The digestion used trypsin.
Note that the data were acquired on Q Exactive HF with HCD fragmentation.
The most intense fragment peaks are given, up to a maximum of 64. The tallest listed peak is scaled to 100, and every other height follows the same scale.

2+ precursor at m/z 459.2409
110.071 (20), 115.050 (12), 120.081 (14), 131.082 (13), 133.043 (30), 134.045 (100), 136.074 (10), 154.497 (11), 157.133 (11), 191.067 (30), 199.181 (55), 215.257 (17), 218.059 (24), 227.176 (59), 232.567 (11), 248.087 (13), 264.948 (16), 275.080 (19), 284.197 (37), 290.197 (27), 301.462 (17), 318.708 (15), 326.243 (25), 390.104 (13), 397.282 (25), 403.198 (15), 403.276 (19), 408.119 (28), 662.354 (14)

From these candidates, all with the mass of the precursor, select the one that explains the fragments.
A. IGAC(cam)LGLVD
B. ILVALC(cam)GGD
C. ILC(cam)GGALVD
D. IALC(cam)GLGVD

Result: B, ILVALC(cam)GGD. How many b and y ions does each candidate match? 1 for A, 7 for B, 2 for C and 1 for D.

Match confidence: confident, 99%
Ion assignments: 115.05: internal GG, 133.04: imm C(cam), 134.05: y1+, 191.07: y2+, 199.18: a2+, 218.06: internal C(cam)G, 227.18: b2+, 248.09: y3+, 275.08: internal C(cam)GG, 284.20: internal LVA, 326.24: b3+, 397.28: b4+, 408.12: y4+